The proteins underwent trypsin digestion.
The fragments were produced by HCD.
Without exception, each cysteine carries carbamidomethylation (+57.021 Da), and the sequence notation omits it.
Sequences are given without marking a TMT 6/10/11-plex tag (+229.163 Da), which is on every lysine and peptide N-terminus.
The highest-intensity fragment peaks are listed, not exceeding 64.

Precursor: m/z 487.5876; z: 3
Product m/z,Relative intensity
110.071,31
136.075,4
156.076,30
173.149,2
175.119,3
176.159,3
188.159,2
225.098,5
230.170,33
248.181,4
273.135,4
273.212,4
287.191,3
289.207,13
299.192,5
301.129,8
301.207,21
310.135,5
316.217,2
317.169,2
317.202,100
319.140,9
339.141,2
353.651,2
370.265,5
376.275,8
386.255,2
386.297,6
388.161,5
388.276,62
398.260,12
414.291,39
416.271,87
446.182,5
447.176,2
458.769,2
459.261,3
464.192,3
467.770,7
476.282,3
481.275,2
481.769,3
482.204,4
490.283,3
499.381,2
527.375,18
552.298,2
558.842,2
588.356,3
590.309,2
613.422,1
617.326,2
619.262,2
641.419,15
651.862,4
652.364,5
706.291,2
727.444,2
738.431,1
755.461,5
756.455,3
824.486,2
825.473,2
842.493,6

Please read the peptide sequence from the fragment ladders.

At charge 3+, a precursor m/z of 487.5876 gives a neutral mass of 1459.741 Da.

y series, C-terminal end first, starting from the mass of water plus a proton (19.018):
y1 156.076: +137.058 = H
y2 319.140: +163.064 = Y
y3 482.204: +163.064 = Y
y4 619.262: +137.058 = H
y5 706.291: +87.029 = S
Remaining mass between the last y ion and MH+: 754.46 = a gap, left open

b ions in order from the N-terminus, measured from a proton (1.007):
b1 301.207: +300.200 = A with the terminal +229.16
b2 414.291: +113.084 = L/I
b3 527.375: +113.084 = L/I
b4 641.419: +114.044 = N
b5 755.461: +114.042 = N
b6 842.493: +87.032 = S

The match is ALLNNSHYYH (calculated mass 1459.741 Da). The mass differences alone cannot distinguish L from I.

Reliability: 99%
Fragment matches:
156.076	y1
319.140	y2
482.204	y3
619.262	y4
310.135	y4(2+)
706.291	y5
353.651	y5(2+)
301.207	b1
414.291	b2
527.375	b3
641.419	b4
755.461	b5
842.493	b6
490.283	b7(2+)
301.129	y2-H2O
464.192	y3-H2O
738.431	b5-NH3
824.486	b6-H2O
825.473	b6-NH3
481.275	b7-H2O(2+)
481.769	b7-NH3(2+)
273.212	a1
386.297	a2
499.381	a3
613.422	a4
339.141	internal NSH
388.161	internal SHY
110.071	immonium H
136.075	immonium Y
230.170	intact tag